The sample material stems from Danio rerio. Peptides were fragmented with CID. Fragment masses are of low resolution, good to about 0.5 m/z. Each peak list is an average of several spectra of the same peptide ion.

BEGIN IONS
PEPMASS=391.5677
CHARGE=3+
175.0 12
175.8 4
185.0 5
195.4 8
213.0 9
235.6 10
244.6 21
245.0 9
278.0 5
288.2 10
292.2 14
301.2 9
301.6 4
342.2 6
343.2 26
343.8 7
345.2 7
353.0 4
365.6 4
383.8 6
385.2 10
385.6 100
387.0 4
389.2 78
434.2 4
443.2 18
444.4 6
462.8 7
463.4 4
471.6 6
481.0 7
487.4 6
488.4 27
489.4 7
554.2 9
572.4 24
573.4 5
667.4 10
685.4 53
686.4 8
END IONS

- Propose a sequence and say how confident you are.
  VLETELVTLR
Confidence: very high, 99%

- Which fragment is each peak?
  - 175.0: y1
- 288.2: y2
- 389.2: y3
- 488.4: y4
- 244.6: y4^2
- 301.2: y5^2
- 481.0: y8^2
- 213.0: b2
- 342.2: b3
- 572.4: b5
- 685.4: b6
- 343.2: b6^2
- 292.2: y5-H2O^2
- 554.2: b5-H2O
- 667.4: b6-H2O
- 443.2: b4 or b8^2
- 385.6: p-H2O^3
- 489.4: y4 M+1
- 573.4: b5 M+1
- 686.4: b6 M+1

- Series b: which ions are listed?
  b2, b3, b5 and b6.

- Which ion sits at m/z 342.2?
  At m/z 342.2: b3, corresponding to the first 3 residues (VLE), charge 1+.

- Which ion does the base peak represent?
  m/z 385.6 represents p-H2O^3, namely the whole peptide after loss of water.